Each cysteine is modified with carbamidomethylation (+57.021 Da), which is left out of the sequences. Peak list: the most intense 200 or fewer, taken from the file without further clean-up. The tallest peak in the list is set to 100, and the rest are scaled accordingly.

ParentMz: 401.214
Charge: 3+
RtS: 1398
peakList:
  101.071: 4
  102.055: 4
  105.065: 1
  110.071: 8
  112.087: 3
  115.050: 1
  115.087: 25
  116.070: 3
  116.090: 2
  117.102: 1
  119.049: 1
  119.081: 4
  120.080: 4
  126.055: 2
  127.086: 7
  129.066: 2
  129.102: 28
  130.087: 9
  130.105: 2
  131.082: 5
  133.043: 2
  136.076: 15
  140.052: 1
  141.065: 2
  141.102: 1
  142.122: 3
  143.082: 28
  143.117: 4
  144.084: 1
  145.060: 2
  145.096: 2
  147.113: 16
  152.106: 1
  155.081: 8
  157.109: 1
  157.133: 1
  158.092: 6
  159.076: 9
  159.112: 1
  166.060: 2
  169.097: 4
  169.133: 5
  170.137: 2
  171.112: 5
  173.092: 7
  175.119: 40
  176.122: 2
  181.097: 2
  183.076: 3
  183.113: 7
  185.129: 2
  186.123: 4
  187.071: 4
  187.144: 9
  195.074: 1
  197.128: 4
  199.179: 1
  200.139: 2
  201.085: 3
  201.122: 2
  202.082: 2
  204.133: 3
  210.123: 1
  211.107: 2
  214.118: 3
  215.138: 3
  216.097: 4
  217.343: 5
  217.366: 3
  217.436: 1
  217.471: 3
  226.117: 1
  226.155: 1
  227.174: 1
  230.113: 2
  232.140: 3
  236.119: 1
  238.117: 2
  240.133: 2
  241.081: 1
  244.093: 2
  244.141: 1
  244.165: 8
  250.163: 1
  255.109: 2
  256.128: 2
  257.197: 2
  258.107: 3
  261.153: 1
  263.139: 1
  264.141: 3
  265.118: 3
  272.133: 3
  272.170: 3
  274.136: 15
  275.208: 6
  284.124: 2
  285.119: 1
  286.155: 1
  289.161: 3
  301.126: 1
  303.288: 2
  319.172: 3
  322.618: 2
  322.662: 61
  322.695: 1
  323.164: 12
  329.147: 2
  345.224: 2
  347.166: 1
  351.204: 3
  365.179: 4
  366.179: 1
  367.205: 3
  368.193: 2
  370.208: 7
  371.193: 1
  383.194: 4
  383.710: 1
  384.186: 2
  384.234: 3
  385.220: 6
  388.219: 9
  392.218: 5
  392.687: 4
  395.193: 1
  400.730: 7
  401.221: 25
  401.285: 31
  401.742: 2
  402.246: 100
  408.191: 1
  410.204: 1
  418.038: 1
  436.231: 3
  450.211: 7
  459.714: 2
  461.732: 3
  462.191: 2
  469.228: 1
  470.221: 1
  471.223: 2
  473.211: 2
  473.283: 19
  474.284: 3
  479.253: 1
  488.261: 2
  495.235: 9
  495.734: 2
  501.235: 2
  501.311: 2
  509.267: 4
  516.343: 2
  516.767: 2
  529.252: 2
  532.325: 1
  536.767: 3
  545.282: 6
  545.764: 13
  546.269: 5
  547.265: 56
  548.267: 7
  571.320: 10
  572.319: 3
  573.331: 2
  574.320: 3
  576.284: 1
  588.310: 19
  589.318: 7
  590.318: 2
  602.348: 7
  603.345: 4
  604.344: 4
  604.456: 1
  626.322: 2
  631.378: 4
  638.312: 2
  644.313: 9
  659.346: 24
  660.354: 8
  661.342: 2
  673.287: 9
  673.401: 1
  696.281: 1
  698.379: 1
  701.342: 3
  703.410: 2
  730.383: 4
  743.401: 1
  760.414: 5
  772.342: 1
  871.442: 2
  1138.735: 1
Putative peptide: QSNTGRVQPSK [leaning]
Neutral mass: 1200.620 Da
Matched peaks:
- 147.113: y(1)
- 216.097: b(2)
- 644.313: b(6)
- 322.662: b(6)^2
- 871.442: b(8)
- 436.231: b(8)^2
- 129.102: y(1)-H2O
- 130.087: y(1)-NH3
- 101.071: a(1)
- 112.087: imm R-NH3
- 130.105: y(1)-H2O iso1
- 323.164: b(6)^2 iso1
Probably co-isolated: TGPPMGSR/2 at m/z 401.70, with b(2) 159.076, y(1) 175.119, b(3) 256.128, y(3) 319.172, y(4) 450.211, y(5) 547.265, y(7) 701.342

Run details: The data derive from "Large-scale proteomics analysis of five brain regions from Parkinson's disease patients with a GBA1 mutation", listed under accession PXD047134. Species of origin: Homo sapiens. Recorded for this sample: material: brain tissue; clinical group: idiopathic Parkinson's disease. Proteins were proteolysed with trypsin. Run on Q Exactive HF, fragmented with HCD.